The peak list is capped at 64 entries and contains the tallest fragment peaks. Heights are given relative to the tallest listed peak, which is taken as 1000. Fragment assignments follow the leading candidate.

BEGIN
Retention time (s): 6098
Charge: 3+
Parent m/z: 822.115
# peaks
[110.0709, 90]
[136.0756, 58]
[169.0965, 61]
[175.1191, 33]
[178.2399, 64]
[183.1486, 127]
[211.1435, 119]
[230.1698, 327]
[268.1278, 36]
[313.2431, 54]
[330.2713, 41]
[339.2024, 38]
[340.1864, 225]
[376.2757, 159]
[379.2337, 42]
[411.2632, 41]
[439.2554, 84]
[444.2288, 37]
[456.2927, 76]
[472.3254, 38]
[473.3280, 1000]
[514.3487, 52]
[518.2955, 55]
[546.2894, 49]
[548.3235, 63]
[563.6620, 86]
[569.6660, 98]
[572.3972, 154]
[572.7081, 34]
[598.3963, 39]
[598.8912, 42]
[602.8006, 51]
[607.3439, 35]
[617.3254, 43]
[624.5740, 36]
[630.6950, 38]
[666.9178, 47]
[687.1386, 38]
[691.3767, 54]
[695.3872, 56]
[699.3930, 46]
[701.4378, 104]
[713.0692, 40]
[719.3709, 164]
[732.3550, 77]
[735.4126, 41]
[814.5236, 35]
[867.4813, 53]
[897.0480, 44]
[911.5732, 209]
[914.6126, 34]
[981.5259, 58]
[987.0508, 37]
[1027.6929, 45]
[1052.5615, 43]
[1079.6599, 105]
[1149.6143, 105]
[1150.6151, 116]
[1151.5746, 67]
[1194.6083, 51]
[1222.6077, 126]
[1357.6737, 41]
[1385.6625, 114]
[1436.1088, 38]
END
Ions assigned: 136.0756 imm. Y; 169.0965 int PA; 183.1486 int PL-CO; 211.1435 int PL; 230.1698 tag ion; 340.1864 int PLE; 376.2757 y1; 379.2337 int PAPL; 439.2554 int PLEV; 456.2927 y6++; 473.3280 y2; 518.2955 int C(+57.02)K(+229.16); 572.3972 y3; 602.8006 b9-H2O++; 607.3439 int PAPLEV; 691.3767 a4; 701.4378 y4; 719.3709 b4; 814.5236 y5; 911.5732 y6; 1079.6599 y8; 1151.5746 b8; 1194.6083 a9; 1222.6077 b9; 1357.6737 a10; 1385.6625 b10
Candidates, best first:
1. SNC(+57.02)K(+229.16)PSTFAYPAPLEVPK(+229.16) - 99%
Modified residues: carbamidomethylation on C3, a TMT 6/10/11-plex tag on K4 and a TMT 6/10/11-plex tag on K18; Monoisotopic mass: 2463.3238 Da; Bonds covered: 10 of 17; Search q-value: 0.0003; Protein: 26S proteasome non-ATPase regulatory subunit 1 (PSMD1, A0ABI7YI52); Protein positions: 817-834; Species: Felis catus; Precursor neutral mass: 2463.323 Da

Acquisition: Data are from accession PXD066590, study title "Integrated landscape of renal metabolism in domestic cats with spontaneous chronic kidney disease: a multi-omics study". The sample was obtained from Felis catus. Protein cleavage by trypsin. Instrument used: Orbitrap Fusion Lumos.